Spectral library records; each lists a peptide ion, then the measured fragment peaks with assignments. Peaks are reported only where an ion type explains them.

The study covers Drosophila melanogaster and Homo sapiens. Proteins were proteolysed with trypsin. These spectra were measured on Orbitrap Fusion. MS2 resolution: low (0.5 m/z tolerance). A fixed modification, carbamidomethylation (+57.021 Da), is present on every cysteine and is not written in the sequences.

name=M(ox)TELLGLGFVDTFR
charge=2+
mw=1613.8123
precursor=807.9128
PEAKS
120.08 Th, 46.3 (immonium F)
175.11 Th, 26.0 (y1)
231.08 Th, 18.3 (b2-H2O)
249.04 Th, 45.7 (b2)
378.12 Th, 30.1 (b3)
423.14 Th, 20.3 (y3)
473.12 Th, 13.7 (b4-H2O)
491.14 Th, 24.1 (b4)
756.34 Th, 44.3 (b7-H2O)
757.37 Th, 15.9 (b7-H2O isotope)
784.37 Th, 15.4 (y6)
841.26 Th, 43.4 (y7)
842.19 Th, 14.0 (y7 isotope)
954.39 Th, 22.5 (y8)
955.33 Th, 12.6 (y8 isotope)
1011.41 Th, 100.0 (y9)
1012.36 Th, 29.9 (y9 isotope)
1124.49 Th, 22.2 (y10)
//
ID confidence: secure

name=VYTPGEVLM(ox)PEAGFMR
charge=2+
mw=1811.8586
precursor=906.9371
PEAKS
120.01 Th, 9.8 (immonium F)
136.06 Th, 26.6 (immonium Y)
175.14 Th, 15.7 (y1)
235.09 Th, 44.0 (a2)
263.10 Th, 46.3 (b2)
364.13 Th, 23.2 (b3)
510.14 Th, 11.4 (y4)
581.15 Th, 16.1 (y5)
582.19 Th, 7.8 (y5 isotope)
725.42 Th, 94.0 (y13²⁺)
775.88 Th, 32.7 (y14²⁺)
807.21 Th, 100.0 (y7)
808.21 Th, 45.6 (y7 isotope)
954.21 Th, 30.4 (y8)
955.22 Th, 21.0 (y8 isotope)
1067.33 Th, 24.8 (y9)
1068.35 Th, 21.2 (y9 isotope)
1103.43 Th, 8.8 (b10)
1166.39 Th, 12.8 (y10)
1167.35 Th, 9.8 (y10 isotope)
//
ID confidence: secure

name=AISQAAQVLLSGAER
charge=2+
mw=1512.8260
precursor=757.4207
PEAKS
157.08 Th, 55.4 (a2)
175.12 Th, 49.7 (y1)
185.10 Th, 45.0 (b2)
244.08 Th, 66.3 (a3)
272.11 Th, 21.6 (b3)
382.14 Th, 25.8 (b4-H2O)
432.15 Th, 39.5 (y4)
454.07 Th, 21.5 (b5-NH3)
471.20 Th, 37.6 (b5)
519.17 Th, 58.7 (y5)
632.24 Th, 65.6 (y6)
745.27 Th, 100.0 (y7)
746.17 Th, 42.5 (y7 isotope)
748.54 Th, 25.1 (precursor-H2O²⁺)
844.26 Th, 85.2 (y8)
845.37 Th, 25.3 (y8 isotope)
955.44 Th, 23.1 (y9-NH3)
972.38 Th, 95.1 (y9)
973.39 Th, 33.1 (y9 isotope)
1043.40 Th, 86.7 (y10)
1044.41 Th, 37.1 (y10 isotope)
1114.46 Th, 64.7 (y11)
1115.39 Th, 41.6 (y11 isotope)
//
ID confidence: secure

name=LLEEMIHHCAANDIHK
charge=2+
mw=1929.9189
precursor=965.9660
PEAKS
128.98 Th, 28.4 (y1-H2O)
147.06 Th, 28.5 (y1)
227.14 Th, 17.6 (b2)
266.12 Th, 29.0 (y2-H2O)
284.07 Th, 100.0 (y2)
356.01 Th, 17.6 (b3)
397.16 Th, 38.8 (y3)
485.18 Th, 23.1 (b4)
729.28 Th, 22.6 (b6)
767.81 Th, 79.7 (b13²⁺)
892.87 Th, 57.0 (b15²⁺)
957.26 Th, 51.6 (precursor-H2O²⁺)
1065.37 Th, 20.2 (y9)
1202.39 Th, 38.2 (y10)
//
ID confidence: secure

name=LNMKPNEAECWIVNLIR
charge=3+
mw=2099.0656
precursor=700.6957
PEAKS
158.99 Th, 68.0 (immonium W)
175.08 Th, 26.6 (y1)
200.10 Th, 17.1 (a2)
201.10 Th, 22.0 (y3²⁺)
211.02 Th, 15.7 (b2-NH3)
228.12 Th, 27.1 (b2)
288.09 Th, 14.3 (y2)
341.05 Th, 14.3 (b3-H2O)
515.21 Th, 50.6 (y4)
516.15 Th, 14.3 (y4 isotope)
614.25 Th, 100.0 (y5)
615.34 Th, 35.7 (y5 isotope)
727.35 Th, 67.8 (y6)
728.29 Th, 26.4 (y6 isotope)
827.30 Th, 16.5 (b7)
898.31 Th, 15.6 (b8)
913.40 Th, 45.0 (y7)
914.35 Th, 31.1 (y7 isotope)
1027.29 Th, 14.4 (b9)
1073.46 Th, 22.8 (y8)
//
ID confidence: secure

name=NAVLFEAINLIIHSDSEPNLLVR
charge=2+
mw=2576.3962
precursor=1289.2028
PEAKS
274.00 Th, 24.1 (y2)
284.98 Th, 31.4 (b3)
398.23 Th, 45.5 (b4)
517.26 Th, 26.9 (a5)
528.09 Th, 35.1 (b5-NH3)
711.29 Th, 100.0 (y6)
712.33 Th, 27.9 (y6 isotope)
745.21 Th, 28.0 (b7)
927.44 Th, 52.1 (y8)
972.35 Th, 29.9 (b9)
982.35 Th, 23.8 (b18²⁺)
1129.36 Th, 35.1 (y10)
1147.50 Th, 36.3 (y20²⁺)
//
ID confidence: secure